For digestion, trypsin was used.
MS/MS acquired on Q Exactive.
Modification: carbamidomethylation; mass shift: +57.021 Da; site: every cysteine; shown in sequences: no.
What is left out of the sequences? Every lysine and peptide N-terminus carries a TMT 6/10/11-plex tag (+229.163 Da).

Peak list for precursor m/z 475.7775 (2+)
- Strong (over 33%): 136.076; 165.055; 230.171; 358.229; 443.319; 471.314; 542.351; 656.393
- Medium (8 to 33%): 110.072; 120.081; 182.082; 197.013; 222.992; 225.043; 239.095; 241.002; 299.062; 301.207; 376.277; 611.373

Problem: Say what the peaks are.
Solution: y1 +Y = 182.08, b1 +A = 301.21, b2 +G = 358.23, b3 +I = 471.31, b4 +A = 542.35, b5 +N = 656.39, a3 = 443.32, imm(Y) = 136.08, cleaved tag = 230.17

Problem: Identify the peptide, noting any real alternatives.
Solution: AGIANLY - 0.99

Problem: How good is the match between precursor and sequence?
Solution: Theoretical m/z = 475.7791, thus error = -3.3 ppm.

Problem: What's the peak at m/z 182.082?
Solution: Ion y1 is the peak at m/z 182.082: the last residue (Y), charge 1+.

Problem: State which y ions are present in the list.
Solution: y1.